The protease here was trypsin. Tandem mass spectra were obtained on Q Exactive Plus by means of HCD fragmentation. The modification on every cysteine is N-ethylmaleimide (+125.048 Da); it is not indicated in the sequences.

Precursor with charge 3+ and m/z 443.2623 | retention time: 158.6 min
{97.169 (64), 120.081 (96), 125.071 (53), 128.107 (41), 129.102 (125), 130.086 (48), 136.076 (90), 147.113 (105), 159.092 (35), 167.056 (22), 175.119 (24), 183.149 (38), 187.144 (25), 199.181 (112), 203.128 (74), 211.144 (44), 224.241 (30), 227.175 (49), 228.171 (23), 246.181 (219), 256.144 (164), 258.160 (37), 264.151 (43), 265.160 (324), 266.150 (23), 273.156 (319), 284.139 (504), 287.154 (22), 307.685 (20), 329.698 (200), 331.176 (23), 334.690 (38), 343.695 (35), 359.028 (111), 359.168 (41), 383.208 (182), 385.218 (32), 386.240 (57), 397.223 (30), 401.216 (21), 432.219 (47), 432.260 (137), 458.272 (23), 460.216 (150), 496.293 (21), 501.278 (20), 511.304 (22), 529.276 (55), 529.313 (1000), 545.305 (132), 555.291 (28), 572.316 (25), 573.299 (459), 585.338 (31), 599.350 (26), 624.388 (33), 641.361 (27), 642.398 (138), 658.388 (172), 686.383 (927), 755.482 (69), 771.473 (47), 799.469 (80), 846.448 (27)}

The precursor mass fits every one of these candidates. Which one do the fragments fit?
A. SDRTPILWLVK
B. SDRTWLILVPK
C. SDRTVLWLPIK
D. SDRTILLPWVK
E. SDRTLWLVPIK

D

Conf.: 99%
Interpreted peaks: y1-H2O 129.102, y1-NH3 130.086, y1 147.113, imm. W 159.092, internal LP-CO 183.149, internal IL-CO 199.181, internal LP 211.144, internal IL 227.175, y2-H2O 228.171, y2 246.181, internal PW-CO 256.144, y4²⁺ 265.160, internal PW 284.139, b5²⁺ 287.154, a3 331.176, b6-H2O²⁺ 334.690, b6²⁺ 343.695, b3 359.168, internal PWV 383.208, internal LPW 397.223, a4 432.219, y3 432.260, b4 460.216, internal LPWV 496.293, y4-H2O 511.304, y4 529.313, a5 545.305, b5-H2O 555.291, b5 573.299, y5 642.398, a6 658.388, b6 686.383, y6 755.482, a7 771.473, b7 799.469